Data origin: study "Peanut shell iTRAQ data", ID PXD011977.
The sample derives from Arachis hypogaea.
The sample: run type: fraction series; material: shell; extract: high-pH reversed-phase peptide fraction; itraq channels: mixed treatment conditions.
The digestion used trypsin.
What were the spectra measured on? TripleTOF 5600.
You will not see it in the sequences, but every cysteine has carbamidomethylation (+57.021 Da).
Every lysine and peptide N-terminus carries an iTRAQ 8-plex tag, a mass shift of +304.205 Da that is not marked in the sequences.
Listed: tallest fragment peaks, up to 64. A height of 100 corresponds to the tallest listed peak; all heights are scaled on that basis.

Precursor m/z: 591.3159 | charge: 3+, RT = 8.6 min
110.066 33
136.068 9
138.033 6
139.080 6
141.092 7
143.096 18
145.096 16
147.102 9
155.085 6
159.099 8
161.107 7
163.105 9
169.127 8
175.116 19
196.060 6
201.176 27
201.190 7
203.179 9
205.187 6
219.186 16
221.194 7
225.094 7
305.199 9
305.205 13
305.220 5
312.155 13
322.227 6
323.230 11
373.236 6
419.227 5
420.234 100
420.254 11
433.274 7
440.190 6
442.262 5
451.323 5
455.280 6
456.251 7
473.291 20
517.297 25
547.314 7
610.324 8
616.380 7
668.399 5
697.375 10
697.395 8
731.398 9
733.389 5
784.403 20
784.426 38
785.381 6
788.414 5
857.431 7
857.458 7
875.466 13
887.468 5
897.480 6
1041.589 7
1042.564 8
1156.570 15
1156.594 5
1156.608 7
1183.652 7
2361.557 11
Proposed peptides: {"DPVDGSISSHQGIR": "99%"}
Calculated mass: 1770.9167 Da | Cleavages seen: 10 of 13 | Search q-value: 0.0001 | Source protein: phosphoglucomutase (alpha-D-glucose-1,6-bisphosphate-dependent) (Ahy_A05g022320, A0A444Z2W0) | Species: Arachis hypogaea
Fragment matches:
mz,ion
175.116,y1
312.155,int PVD
420.234,b1
440.190,int SSHQ
456.251,y4-NH3
473.291,y4
517.297,b2
697.375,y6
731.398,b4
784.403,y7
788.414,b5
857.431,b6-H2O
897.480,y8
1156.570,y11